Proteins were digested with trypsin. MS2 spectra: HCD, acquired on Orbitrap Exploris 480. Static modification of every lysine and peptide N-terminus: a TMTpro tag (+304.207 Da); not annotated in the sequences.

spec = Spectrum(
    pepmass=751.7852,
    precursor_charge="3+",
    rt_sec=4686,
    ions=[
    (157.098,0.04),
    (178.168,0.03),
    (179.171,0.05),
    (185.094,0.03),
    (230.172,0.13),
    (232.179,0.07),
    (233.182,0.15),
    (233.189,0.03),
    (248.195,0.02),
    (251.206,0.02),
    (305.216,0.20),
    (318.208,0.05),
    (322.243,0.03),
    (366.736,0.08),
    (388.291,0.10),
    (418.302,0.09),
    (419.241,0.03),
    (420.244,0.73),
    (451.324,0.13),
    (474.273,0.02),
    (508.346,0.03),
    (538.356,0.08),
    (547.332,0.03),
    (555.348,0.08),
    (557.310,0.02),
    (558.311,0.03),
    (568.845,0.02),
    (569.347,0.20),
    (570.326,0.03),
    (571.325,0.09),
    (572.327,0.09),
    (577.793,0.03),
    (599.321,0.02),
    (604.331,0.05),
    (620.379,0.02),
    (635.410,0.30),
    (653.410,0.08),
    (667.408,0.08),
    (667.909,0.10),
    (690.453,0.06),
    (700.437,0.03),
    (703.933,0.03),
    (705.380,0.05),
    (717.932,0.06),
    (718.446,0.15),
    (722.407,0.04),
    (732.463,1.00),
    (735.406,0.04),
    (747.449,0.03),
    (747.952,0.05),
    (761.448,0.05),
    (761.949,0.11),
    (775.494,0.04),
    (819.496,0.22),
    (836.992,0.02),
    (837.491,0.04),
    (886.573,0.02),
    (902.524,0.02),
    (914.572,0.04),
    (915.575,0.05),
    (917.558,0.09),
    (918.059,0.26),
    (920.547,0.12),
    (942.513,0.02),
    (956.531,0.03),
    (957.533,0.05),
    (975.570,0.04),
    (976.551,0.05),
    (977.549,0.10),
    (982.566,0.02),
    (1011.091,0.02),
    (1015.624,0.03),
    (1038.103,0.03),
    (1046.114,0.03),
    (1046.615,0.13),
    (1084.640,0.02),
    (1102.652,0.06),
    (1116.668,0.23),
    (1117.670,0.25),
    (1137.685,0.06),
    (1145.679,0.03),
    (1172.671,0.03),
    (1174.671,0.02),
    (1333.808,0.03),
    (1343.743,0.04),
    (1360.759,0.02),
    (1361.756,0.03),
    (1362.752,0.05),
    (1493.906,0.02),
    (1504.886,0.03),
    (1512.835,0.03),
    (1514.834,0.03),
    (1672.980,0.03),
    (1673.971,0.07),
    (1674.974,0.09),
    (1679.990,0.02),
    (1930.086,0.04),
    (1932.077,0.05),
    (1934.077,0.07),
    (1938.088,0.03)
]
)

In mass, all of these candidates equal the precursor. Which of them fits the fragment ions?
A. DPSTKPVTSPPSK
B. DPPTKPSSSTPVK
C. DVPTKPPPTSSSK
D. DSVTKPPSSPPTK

A, i.e. DPSTKPVTSPPSK. The b and y ion matches total 19 for A, 3 for B, 5 for C and 6 for D.

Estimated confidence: very strong, 99%
Identified fragments:
ion	m/z
y1 +K	451.32
y2 +S	538.36
y3 +P	635.41
y3^2	318.21
y4 +P	732.46
y4^2	366.74
y5 +S	819.50
y6 +T	920.55
y8 +PV	1116.67
y12^2	917.56
b1 +D	420.24
b3 +PS	604.33
b4 +T	705.38
b5 +K	1137.69
b5^2	569.35
b7 +PV	1333.81
b7^2	667.41
b8^2 +T	717.93
b9^2 +S	761.45
int. PS-CO	157.10
int. PS	185.09
int. PSTK	718.45
int. PSTKPV	914.57
cleaved tag	305.22
b7^2+i	667.91
y8+i	1117.67